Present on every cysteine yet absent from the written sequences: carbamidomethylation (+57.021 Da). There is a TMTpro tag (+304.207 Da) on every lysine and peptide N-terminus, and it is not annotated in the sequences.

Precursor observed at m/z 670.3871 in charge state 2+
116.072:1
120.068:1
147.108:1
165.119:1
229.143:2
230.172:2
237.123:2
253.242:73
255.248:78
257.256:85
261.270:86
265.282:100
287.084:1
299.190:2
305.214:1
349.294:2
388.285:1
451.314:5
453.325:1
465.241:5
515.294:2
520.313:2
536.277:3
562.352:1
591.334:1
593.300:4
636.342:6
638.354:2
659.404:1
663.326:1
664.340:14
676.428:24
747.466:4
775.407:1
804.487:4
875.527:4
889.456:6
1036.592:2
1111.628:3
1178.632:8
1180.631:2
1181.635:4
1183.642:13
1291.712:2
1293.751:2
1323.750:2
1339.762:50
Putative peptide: CAGAPQK
Probability: 0.90
PTMs: only the fixed ones
Error: +1.6 ppm
Explained intensity: 21%
Bonds covered: 5 of 6
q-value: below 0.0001
Observed mass: 1338.760 Da
Residues whose order the peaks leave open: P5-Q6
Peaks accounted for:
parent 1339.762
y3 676.428
b4 664.340
b6 889.456
a4 636.342
y1 451.314
b1 465.241
y5 804.487
b3 593.300
y4 747.466
y6 875.527
b2 536.277
tag ion 305.214
y3-NH3 659.404
y2-NH3 562.352

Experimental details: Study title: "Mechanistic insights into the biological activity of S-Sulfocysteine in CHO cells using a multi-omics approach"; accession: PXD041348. Species of origin: Cricetulus griseus. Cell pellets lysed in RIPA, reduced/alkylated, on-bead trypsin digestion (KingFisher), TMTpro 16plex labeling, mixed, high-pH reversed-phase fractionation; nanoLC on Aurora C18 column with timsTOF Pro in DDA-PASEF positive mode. Sample details: run type: fraction series; strain: CHO-K1 GS; material: cells; extract: tryptic peptides, high pH reversed-phase fraction; fraction: fraction 3. The protein sample was treated with trypsin for digestion. Note that the instrument was timsTOF Pro.